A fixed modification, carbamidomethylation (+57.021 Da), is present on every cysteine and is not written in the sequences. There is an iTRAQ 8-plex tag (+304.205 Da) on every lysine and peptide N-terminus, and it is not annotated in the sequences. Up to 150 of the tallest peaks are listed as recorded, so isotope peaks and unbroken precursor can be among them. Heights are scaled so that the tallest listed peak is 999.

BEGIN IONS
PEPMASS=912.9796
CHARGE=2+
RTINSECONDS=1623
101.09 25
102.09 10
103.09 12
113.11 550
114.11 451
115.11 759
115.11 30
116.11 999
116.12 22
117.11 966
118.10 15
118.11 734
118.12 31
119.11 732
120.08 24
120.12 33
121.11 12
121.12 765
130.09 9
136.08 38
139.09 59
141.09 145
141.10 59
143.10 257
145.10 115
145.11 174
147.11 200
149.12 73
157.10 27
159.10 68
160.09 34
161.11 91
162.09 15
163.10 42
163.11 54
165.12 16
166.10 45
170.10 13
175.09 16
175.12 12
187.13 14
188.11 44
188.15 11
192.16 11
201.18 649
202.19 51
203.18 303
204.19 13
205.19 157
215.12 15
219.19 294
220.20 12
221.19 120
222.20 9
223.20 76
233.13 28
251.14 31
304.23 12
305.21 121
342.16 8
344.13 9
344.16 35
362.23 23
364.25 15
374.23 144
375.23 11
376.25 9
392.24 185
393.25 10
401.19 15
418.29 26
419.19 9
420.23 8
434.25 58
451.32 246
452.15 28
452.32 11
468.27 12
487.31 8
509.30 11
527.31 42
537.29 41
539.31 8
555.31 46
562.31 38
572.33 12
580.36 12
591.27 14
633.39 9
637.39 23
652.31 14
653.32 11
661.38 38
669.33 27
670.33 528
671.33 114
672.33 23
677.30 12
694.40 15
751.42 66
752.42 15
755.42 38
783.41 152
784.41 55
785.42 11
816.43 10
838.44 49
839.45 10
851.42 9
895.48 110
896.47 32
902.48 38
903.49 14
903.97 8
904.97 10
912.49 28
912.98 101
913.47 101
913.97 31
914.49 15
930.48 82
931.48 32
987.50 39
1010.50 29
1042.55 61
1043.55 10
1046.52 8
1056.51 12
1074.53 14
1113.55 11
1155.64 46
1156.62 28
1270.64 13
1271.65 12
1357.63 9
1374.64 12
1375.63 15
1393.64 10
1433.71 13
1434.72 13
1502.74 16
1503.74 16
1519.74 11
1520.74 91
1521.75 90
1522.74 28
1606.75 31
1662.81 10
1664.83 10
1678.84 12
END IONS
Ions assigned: 451.32 y_1+ +K | 580.36 y_2+ +E | 637.39 y_3+ +G | 694.40 y_4+ +G | 751.42 y_5+ +G | 838.44 y_6+ +S | 895.48 y_7+ +G | 1042.55 y_8+ +F | 1155.64 y_9+ +L | 1270.64 y_10+ +D | 1433.71 y_11+ +Y | 392.24 b_1+ +S | 555.31 b_2+ +Y | 670.33 b_3+ +D | 783.41 b_4+ +L | 930.48 b_5+ +F | 987.50 b_6+ +G | 1074.53 b_7+ +S | 1374.64 b_11+ | 537.29 b_2-H2O+ | 652.31 b_3-H2O+ | 1056.51 b_7-H2O+ | 1113.55 b_8-H2O+ | 364.25 a_1+ | 527.31 a_2+ | 755.42 a_4+ | 902.48 a_5+ | 903.97 precursor-H2O++ | 912.98 precursor++ | 136.08 imm. Y | 305.21 intact tag | 113.11 reporter | 114.11 reporter | 115.11 reporter | 115.11 reporter | 116.11 reporter | 116.12 reporter | 117.11 reporter | 118.10 reporter | 118.11 reporter | 118.12 reporter | 119.11 reporter | 120.12 reporter | 121.11 reporter | 121.12 reporter | 393.25 b_1+ 13C | 452.32 y_1+ 13C | 653.32 b_3-H2O+ 13C | 671.33 b_3+ 13C | 672.33 b_3+ 13C2 | 752.42 y_5+ 13C | 784.41 b_4+ 13C | 785.42 b_4+ 13C2 | 839.45 y_6+ 13C | 903.49 a_5+ 13C | 931.48 b_5+ 13C | 1043.55 y_8+ 13C | 1271.65 y_10+ 13C | 1434.72 y_11+ 13C
Likeliest peptide: SYDLFGSGGGEK
Confidence in the match: firm, 99%
Modified residues: only the fixed ones
Monoisotopic mass: 1823.9515 Da
Share of listed intensity explained: 65%
Bonds covered: 11 of 11
Protein match: Iron-sulfur cluster carrier protein (MAE_24150, B0JH85)
Position in protein: 283-294
Protein's organism: Microcystis aeruginosa

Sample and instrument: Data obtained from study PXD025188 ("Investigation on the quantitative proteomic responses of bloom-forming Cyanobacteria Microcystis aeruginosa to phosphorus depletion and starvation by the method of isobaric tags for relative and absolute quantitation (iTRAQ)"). organism=Microcystis aeruginosa. Sample conditions: strain: FACHB-905; material: cells; medium: BG-11 with varied phosphorus; time: 7 days; mixed conditions: phosphorus 5.4 mg/L (2 replicates), 0.054 mg/L (3 replicates), 0 mg/L (3 replicates); fraction: SCX fraction 7. Digested with trypsin. Peptides were fragmented with HCD and the spectra were recorded on Q Exactive HF.